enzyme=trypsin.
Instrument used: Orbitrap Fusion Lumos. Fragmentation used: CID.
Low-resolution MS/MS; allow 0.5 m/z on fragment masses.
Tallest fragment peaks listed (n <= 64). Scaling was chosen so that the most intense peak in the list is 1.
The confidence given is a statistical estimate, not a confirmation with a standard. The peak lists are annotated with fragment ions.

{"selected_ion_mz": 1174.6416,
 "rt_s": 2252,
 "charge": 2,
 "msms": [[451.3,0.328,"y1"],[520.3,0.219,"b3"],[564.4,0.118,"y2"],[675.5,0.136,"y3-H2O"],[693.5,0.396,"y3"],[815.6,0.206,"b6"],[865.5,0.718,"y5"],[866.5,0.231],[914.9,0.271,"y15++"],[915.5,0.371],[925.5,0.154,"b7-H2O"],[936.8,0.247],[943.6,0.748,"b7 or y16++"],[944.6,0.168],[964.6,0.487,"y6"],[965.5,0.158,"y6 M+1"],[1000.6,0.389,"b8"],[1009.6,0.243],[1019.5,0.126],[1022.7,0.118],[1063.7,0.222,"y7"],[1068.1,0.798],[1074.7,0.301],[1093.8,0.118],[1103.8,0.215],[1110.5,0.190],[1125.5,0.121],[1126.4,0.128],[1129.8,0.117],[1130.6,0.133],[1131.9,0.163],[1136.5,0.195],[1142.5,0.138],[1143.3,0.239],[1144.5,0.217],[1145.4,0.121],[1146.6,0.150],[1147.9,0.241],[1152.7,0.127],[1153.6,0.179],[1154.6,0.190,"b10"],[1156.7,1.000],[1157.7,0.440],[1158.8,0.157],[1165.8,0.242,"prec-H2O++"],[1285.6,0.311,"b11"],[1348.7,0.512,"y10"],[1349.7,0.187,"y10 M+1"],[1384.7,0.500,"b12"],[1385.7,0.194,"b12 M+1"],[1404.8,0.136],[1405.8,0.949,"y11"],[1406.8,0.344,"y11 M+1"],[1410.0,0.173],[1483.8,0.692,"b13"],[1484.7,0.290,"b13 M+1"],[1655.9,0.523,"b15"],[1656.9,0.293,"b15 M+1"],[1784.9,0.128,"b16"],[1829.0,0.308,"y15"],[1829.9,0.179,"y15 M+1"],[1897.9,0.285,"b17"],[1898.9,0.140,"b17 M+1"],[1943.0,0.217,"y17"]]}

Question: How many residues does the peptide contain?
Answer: A total of 18 residues.

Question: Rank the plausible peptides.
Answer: [+304.2071]-TGGPPTQGPGMVVGDELK[+304.2071]
Reliability: confident, 99%

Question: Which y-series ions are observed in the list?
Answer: y1, y2, y3, y5, y6, y7, y10, y11, y15 and y17.